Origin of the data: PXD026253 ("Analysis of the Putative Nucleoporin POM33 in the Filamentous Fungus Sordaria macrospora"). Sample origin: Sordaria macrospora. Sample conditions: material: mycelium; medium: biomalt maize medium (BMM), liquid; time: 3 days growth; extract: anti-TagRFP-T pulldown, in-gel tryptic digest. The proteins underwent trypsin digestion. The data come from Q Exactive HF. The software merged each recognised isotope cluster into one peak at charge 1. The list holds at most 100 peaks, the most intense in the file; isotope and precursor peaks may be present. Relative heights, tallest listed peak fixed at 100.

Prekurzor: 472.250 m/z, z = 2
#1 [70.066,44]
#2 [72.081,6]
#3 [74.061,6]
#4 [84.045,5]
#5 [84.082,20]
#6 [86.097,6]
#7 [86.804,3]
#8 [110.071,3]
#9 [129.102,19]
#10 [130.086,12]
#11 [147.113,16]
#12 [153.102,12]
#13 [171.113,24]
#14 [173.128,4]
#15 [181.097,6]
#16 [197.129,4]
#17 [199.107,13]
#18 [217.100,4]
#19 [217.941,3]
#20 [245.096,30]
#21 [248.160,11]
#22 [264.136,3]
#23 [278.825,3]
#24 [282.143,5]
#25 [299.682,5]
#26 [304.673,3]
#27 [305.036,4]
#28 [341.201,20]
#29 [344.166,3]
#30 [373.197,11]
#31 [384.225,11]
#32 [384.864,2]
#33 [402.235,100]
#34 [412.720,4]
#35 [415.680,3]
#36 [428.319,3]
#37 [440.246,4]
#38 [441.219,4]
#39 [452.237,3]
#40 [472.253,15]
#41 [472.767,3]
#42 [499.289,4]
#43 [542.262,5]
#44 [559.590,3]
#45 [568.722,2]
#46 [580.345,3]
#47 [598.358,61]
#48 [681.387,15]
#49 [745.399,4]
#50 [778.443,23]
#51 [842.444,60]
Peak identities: 402.24 -> y4, 598.36 -> y6, 842.44 -> y8, 70.07 -> imm. P, 245.10 -> internal-PM(ox), 171.11 -> a2, 778.44 -> y8-CH4SO, 341.20 -> y7-CH4SO(2+), 84.08 -> imm. K-NH3, 129.10 -> y1-H2O, 147.11 -> y1, 472.25 -> p(2+), 199.11 -> b2, 130.09 -> y1-NH3, 248.16 -> y2, 384.23 -> y4-H2O, 373.20 -> y7(2+), 181.10 -> b2-H2O, 72.08 -> imm. V, 74.06 -> a1, 282.14 -> b3-CH4SO, 542.26 -> b5, 299.68 -> y6(2+), 745.40 -> y7, 197.13 -> internal-PV, 412.72 -> y8-H2O(2+), 441.22 -> internal-PM(ox)PV, 217.10 -> internal-PM(ox)-CO, 580.35 -> y6-H2O, 344.17 -> internal-M(ox)PV
Peptide matches: {"TPM(ox)PVPGTK": "99%"}
Chemical formula: C41H70N10O13S
Taxon: Sordaria macrospora
Measured neutral mass: 942.485 Da
Residues whose order the peaks leave open: P4-V5, P6-G7